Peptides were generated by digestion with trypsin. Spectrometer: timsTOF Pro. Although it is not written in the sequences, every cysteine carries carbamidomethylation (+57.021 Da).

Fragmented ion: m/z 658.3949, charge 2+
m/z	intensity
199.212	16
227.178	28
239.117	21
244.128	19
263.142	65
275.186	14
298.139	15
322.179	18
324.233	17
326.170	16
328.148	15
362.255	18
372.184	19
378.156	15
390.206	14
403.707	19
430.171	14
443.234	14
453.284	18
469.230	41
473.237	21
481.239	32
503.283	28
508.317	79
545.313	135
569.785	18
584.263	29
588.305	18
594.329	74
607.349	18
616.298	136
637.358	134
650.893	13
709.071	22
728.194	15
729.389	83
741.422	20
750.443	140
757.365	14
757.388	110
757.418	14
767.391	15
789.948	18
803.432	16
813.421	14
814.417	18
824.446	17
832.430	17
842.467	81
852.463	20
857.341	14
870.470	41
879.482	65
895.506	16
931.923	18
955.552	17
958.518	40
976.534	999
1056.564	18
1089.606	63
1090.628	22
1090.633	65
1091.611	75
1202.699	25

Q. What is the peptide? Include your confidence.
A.
* LLLPEIEFLTK [0.99]

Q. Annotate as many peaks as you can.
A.
* 976.534 = y8
* 750.443 = y6
* 616.298 = internal-PEIEF
* 545.313 = y9(2+)
* 637.358 = y5
* 508.317 = y4
* 879.482 = y7
* 1089.606 = y9
* 469.230 = internal-PEIE
* 958.518 = y8-H2O
* 227.178 = b2
* 1202.699 = y10
* 955.552 = b8
* 390.206 = internal-IEF

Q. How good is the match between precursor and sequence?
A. The m/z should be 658.3972 in theory, so the error is -3.5 ppm.

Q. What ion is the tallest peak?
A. At m/z 976.534 the ion is y8, which denotes the last 8 residues (PEIEFLTK), charge 1+.